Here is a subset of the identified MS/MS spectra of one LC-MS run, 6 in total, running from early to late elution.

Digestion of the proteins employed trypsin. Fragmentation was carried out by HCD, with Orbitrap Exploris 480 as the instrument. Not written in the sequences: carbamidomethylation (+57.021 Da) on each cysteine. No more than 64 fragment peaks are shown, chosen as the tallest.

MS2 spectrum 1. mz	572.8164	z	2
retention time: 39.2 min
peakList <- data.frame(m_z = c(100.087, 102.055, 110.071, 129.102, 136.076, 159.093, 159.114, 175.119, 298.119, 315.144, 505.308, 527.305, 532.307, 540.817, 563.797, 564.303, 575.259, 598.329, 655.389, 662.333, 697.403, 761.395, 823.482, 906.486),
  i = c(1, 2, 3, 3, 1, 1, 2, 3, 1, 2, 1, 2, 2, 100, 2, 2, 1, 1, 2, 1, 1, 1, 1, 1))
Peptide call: GGLRVTAPAM[Oxidation]R
Estimated confidence: highly likely
Mods: oxidation on M10
Calculated mass: 1143.6183 Da
Order taken from the database: G1-R4, T6-A7, P8-A9
What each peak is:
- 540.817: p-CH4SO(2+)
- 175.119: y1
- 564.303: p-NH3(2+)
- 655.389: b7
- 823.482: b9
- 662.333: y6
- 598.329: y6-CH4SO
- 761.395: y7
- 697.403: y7-CH4SO

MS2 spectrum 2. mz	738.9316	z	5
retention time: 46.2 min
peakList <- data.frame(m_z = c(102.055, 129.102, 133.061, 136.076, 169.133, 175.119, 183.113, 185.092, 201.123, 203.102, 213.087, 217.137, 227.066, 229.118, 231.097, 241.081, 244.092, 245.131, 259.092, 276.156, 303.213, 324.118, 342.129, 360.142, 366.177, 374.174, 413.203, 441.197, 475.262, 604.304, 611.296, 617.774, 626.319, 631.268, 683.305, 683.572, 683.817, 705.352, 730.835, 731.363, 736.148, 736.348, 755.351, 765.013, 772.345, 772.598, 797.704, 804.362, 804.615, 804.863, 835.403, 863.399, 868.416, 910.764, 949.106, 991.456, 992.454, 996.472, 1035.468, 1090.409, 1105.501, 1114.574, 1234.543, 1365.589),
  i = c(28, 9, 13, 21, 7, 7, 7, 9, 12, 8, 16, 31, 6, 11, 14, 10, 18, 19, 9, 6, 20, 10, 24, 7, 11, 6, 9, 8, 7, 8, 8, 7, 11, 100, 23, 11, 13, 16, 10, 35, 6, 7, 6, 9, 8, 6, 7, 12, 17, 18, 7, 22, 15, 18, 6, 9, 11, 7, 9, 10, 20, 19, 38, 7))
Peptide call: ETEVEEEDPELVTCKHQCQQPQQYTEGDKR
Estimated confidence: highly likely
Mods: only the fixed ones
Calculated mass: 3689.6210 Da
Order taken from the database: E1-T2, V4-E7, P9-E10, V12-Q20, P21-Q22, G27-D28
What each peak is:
- 102.055: a1
- 342.129: b3-H2O
- 136.076: imm. Y
- 303.213: y2
- 910.764: y22(3+)
- 705.352: y6
- 213.087: b2-H2O
- 868.416: y7
- 231.097: b2
- 730.835: y12-NH3(2+)
- 203.102: a2
- 611.296: y10(2+)
- 441.197: b4-H2O
- 604.304: y5
- 360.142: b3
- 996.472: y8
- 475.262: y4
- 175.119: y1
- 797.704: y19(3+)
- 835.403: y20(3+)
- 949.106: y23(3+)
Probable co-eluting peptide: IMENQSEELEEK, charge 2, m/z 739.84; its peaks: b2 245.131, y2 276.156, b3 374.174, y7 863.399, y8 991.456, y9 1105.501, y10 1234.543, y11 1365.589

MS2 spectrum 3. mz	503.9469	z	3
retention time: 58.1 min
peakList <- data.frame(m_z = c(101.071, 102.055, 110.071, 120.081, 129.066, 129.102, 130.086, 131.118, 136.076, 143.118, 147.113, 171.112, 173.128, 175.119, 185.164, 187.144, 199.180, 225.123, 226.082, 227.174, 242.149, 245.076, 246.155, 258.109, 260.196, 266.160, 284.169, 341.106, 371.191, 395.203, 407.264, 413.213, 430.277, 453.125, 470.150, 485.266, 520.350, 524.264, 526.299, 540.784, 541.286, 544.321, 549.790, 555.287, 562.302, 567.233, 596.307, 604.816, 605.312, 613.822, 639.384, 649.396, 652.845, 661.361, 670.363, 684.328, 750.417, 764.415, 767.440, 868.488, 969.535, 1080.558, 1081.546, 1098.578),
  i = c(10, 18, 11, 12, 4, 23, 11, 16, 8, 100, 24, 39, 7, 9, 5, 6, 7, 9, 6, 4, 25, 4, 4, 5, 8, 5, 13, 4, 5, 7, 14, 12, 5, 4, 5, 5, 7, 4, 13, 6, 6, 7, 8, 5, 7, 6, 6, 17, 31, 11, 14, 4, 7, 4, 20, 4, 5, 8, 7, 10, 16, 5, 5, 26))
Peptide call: AVLQETTQLIEHK
Estimated confidence: almost certain
Mods: none
Calculated mass: 1508.8199 Da
Order taken from the database: A1-V2
What each peak is:
- 143.118: a2
- 171.112: b2
- 605.312: y10-NH3(2+)
- 1098.578: y9
- 242.149: int LQ
- 147.113: y1
- 129.102: y1-H2O
- 670.363: y11(2+)
- 102.055: imm. E
- 604.816: y10-H2O(2+)
- 969.535: y8
- 639.384: y5
- 284.169: y2
- 526.299: y4
- 413.213: y3
- 613.822: y10(2+)
- 130.086: y1-NH3
- 110.071: imm. H
- 101.071: imm. Q
- 868.488: y7
- 549.790: y9(2+)
- 395.203: y3-H2O
- 767.440: y6
- 199.180: int LI-CO
- 541.286: y9-H2O(2+)+i
- 540.784: y9-H2O(2+)
- 371.191: int LQE
- 258.109: int QE
- 750.417: y6-NH3
- 1080.558: y9-H2O
- 1081.546: y9-NH3
- 266.160: y2-H2O
- 227.174: int LI
- 661.361: y11-H2O(2+)

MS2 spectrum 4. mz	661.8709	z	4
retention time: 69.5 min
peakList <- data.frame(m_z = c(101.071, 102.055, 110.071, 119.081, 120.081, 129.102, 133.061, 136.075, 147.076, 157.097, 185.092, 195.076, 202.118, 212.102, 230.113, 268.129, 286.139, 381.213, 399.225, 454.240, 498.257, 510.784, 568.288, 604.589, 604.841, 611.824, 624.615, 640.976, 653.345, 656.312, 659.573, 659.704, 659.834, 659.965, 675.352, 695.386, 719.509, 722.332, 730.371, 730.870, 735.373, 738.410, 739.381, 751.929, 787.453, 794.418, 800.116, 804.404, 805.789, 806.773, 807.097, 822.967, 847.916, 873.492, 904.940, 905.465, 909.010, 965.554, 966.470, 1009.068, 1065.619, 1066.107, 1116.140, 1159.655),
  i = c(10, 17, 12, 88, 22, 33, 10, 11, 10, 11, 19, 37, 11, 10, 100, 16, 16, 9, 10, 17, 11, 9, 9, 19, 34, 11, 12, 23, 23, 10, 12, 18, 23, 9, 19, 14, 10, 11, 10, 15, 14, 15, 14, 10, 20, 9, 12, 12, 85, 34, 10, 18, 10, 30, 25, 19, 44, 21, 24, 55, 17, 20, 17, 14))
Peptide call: TQPSTISLATAAIADKAVSAKNTVASK
Estimated confidence: highly likely
Mods: none
Calculated mass: 2643.4443 Da
Order taken from the database: T1-Q2, A14-K27
What each peak is:
- 230.113: b2
- 805.789: y25(3+)
- 1009.068: y21(2+)
- 909.010: y19(2+)
- 604.841: y25(4+)+i
- 129.102: y1-H2O
- 873.492: y18(2+)
- 965.554: y20(2+)
- 787.453: y16(2+)
- 604.589: y25(4+)
- 822.967: y17(2+)
- 1065.619: y22(2+)
- 1116.140: y23(2+)
- 268.129: int PST-H2O
- 286.139: int PST
- 1159.655: y24(2+)
- 695.386: y14(2+)
- 202.118: a2
- 751.929: y15(2+)
- 101.071: imm. Q
- 399.225: int PSTI
- 212.102: b2-H2O

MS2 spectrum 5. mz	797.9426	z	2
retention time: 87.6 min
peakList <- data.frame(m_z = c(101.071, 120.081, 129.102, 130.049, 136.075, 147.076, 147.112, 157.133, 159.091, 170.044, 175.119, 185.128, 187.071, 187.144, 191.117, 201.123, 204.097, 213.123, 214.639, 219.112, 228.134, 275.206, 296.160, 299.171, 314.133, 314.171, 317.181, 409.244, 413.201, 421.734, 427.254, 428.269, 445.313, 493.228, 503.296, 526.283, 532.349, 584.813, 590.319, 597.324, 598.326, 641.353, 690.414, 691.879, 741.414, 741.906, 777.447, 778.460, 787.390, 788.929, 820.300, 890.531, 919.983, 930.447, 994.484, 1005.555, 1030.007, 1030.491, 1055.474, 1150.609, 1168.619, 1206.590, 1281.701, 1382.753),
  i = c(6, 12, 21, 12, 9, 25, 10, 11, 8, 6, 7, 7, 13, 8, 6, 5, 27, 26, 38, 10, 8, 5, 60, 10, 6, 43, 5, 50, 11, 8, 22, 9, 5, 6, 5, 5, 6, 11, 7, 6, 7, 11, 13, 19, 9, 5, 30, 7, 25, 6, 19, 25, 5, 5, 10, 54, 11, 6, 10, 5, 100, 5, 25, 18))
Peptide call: [Acetyl]-AVTLYDLSSASGLKK
Estimated confidence: highly likely
Mods: acetylation on the N-terminus
Calculated mass: 1593.8614 Da
Order taken from the database: S9-A10, G12-L13
What each peak is:
- 1168.619: y11
- 296.160: b3-H2O
- 1005.555: y10
- 409.244: b4-H2O
- 314.171: b3
- 777.447: y8
- 213.123: b2
- 1281.701: y12
- 890.531: y9
- 427.254: b4
- 129.102: y1-H2O
- 691.879: y13(2+)
- 1382.753: y13
- 690.414: y7
- 584.813: y11(2+)
- 641.353: y12(2+)
- 147.112: y1
- 136.075: imm. Y
- 741.414: y14(2+)
- 185.128: a2
- 590.319: b5
- 788.929: p-H2O(2+)
- 493.228: int TLYD
- 532.349: y5
- 201.123: int VT
- 275.206: y2
- 1150.609: y11-H2O
- 445.313: y4

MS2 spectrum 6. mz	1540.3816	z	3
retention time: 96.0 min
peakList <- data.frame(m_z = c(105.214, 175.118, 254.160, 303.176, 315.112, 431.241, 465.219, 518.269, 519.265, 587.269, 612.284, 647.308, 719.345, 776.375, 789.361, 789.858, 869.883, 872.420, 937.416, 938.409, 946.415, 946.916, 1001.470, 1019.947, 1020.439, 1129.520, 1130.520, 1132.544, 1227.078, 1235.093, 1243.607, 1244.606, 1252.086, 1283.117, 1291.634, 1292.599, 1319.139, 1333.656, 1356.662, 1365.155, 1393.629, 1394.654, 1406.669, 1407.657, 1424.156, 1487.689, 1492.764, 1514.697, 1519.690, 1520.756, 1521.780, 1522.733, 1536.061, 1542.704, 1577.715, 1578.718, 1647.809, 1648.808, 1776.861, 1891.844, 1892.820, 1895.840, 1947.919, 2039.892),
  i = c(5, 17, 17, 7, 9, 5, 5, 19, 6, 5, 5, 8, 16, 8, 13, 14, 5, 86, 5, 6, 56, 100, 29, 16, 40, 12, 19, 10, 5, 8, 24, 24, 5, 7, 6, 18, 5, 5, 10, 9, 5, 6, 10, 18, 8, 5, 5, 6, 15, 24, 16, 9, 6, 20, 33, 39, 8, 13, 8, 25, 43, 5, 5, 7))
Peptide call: RPSYTNGPQEIYIQQGNGIFGM[Oxidation]IFPGCPSTYQEPQESQQR
Estimated confidence: almost certain
Mods: oxidation on M22
Calculated mass: 4618.1282 Da
Order taken from the database: R1-P2, S3-N6, P8-Q9, I13-Q14, Q15-F20, G21-I23, P25-C27, P28-S29, T30-Y31, Q32-E33, P34-Q35
What each peak is:
- 946.916: y16(2+)+i
- 872.420: y7
- 946.415: y16(2+)
- 1578.718: y13+i
- 1577.715: y13
- 1001.470: b9
- 1244.606: b11+i
- 1243.607: b11
- 518.269: y4
- 1130.520: b10
- 175.118: y1
- 254.160: b2
- 1019.947: y17(2+)
- 719.345: b6
- 789.858: y13(2+)+i
- 789.361: y13(2+)
- 1648.808: b14+i
- 1129.520: y9
- 1406.669: b12
- 1132.544: b20(2+)
- 315.112: int PGC
- 1647.809: b14
- 647.308: y5
- 776.375: b7
- 303.176: y2
- 1393.629: y11
- 937.416: y16-H2O(2+)
- 431.241: y3
- 465.219: int IFGM[Oxidation]